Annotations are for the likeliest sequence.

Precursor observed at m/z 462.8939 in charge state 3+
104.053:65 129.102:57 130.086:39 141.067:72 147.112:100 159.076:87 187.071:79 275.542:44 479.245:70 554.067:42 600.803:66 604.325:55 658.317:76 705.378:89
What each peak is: 147.112 -> y1 +K, 604.325 -> y6, 705.378 -> y7 +T, 600.803 -> y11++, 658.317 -> y12++ +D, 187.071 -> b2 +AD, 129.102 -> y1-H2O, 130.086 -> y1-NH3, 159.076 -> a2, 104.053 -> immonium M
Peptide: ADMLNHTASEAVK
Confidence in the match: 90%
Elemental formula: C57H95N17O21S
Theoretical neutral mass: 1385.6609 Da
Error: -0.8 ppm
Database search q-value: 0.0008
Protein: Amidohydrolase (CPZ25_017070, A0A4P9CDF5)
Taxon: Eubacterium maltosivorans
Precursor neutral mass: 1385.660 Da
Order not fixed by the main ion series: M3-H6, A8-V12

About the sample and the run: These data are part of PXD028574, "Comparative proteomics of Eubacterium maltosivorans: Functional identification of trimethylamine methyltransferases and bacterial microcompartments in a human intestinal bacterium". The sample was taken from Eubacterium maltosivorans. Recorded for this sample: material: cells; medium: basal medium with 2.5 g/L peptone and 2.5 g/L yeast extract; time: late exponential phase. Proteolysis was carried out with trypsin. Tandem mass spectra were obtained on Orbitrap Exploris 480 by means of HCD fragmentation.